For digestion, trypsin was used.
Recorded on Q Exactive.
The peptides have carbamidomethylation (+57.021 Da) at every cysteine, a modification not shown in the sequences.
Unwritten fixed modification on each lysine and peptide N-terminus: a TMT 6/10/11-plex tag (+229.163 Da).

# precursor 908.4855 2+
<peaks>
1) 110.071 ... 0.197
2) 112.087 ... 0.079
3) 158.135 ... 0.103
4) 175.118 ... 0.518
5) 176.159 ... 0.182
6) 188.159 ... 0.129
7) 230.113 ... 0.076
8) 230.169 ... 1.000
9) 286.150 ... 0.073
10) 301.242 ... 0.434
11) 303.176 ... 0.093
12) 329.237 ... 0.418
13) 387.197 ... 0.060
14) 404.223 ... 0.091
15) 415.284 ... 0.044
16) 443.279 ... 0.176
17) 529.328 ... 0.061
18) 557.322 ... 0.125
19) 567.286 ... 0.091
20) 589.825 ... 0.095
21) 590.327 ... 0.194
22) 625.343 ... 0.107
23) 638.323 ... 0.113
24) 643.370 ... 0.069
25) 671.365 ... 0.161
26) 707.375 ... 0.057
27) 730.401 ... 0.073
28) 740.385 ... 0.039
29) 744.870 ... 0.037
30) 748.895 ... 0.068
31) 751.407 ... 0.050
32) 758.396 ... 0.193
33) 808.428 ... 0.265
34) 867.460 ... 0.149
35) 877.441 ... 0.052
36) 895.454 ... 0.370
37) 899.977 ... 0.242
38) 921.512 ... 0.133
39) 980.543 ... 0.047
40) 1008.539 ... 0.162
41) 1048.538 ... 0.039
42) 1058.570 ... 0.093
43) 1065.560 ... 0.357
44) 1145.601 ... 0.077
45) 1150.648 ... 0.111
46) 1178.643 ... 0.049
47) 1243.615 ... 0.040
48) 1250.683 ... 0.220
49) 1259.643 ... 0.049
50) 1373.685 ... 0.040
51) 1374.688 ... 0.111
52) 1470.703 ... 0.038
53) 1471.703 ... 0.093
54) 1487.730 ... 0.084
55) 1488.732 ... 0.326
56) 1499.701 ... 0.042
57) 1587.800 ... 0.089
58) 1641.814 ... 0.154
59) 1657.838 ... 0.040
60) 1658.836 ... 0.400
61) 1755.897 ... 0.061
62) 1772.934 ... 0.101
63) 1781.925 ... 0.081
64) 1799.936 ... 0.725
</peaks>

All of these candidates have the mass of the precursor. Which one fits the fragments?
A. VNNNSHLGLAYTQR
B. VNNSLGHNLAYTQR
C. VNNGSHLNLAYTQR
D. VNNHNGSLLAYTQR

VNNNSHLGLAYTQR, candidate A. Compare the matched b and y ions: 24 for A, 16 for B, 16 for C and 18 for D.

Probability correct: 0.99
Explained peaks: cleaved tag 230.169 | y1 175.118 | a1 301.242 | b1 329.237 | b6 895.454 | b8 1065.560 | y7 808.428 | precursor-17(2+) 899.977 | H immonium 110.071 | b5 758.396 | b2 443.279 | b7 1008.539 | b4 671.365 | a6 867.460 | y8 921.512 | b3 557.322 | y5 638.323 | a9 1150.648 | b10(2+) 625.343 | b9(2+) 589.825 | y9 1058.570 | y2 303.176 | y3 404.223 | y4 567.286 | y13 1487.730 | R-17 immonium 112.087 | y10 1145.601 | internal TQ 230.113 | a5 730.401 | y2-17 286.150 | a4 643.370 | a3 529.328 | y3-17 387.197 | b6-18 877.441 | y6 751.407 | y11 1259.643 | b9 1178.643 | a7 980.543 | a2 415.284 | y12 1373.685 | b5-18 740.385 | b8-17 1048.538 | y13-17 1470.703